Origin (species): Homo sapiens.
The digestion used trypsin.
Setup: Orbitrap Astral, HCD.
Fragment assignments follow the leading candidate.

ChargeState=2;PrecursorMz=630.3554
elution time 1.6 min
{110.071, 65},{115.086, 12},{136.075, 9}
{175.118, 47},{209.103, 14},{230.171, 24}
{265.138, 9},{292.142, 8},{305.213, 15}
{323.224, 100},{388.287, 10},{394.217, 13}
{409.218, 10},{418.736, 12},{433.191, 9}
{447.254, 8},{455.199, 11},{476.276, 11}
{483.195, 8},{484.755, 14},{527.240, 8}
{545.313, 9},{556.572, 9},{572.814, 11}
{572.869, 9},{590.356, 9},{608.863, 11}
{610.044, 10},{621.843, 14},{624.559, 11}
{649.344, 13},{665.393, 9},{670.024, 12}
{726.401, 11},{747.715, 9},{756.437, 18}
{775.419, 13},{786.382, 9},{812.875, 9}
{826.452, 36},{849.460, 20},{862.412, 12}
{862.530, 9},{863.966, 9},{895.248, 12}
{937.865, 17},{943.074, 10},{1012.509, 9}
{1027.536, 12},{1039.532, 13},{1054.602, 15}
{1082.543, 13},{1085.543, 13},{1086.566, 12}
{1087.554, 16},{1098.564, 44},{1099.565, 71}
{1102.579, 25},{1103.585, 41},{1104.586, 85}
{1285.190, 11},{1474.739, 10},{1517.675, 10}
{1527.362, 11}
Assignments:
| m/z | ion |
|---|---|
| 175.12 | y1 +R |
| 826.45 | y8 |
| 649.34 | b4 |
| 849.46 | b6 +LS |
| 394.22 | y3-NH3 |
| 484.76 | b7-H2O²⁺ |
| 621.84 | prec-NH3²⁺ |
| 110.07 | immonium H |
| 305.21 | whole tag |
Best candidate: [TMTpro]-EGSALSHVR - 0.98
Modifications: a TMTpro tag on the N-terminus; Formula: C47[13C]7H91N15[15N]2O17; Precursor error: +0.6 ppm; Protein: Protein LSM12 (LSM12, Q3MHD2); Location: 155-163; Precursor neutral mass: 1258.696 Da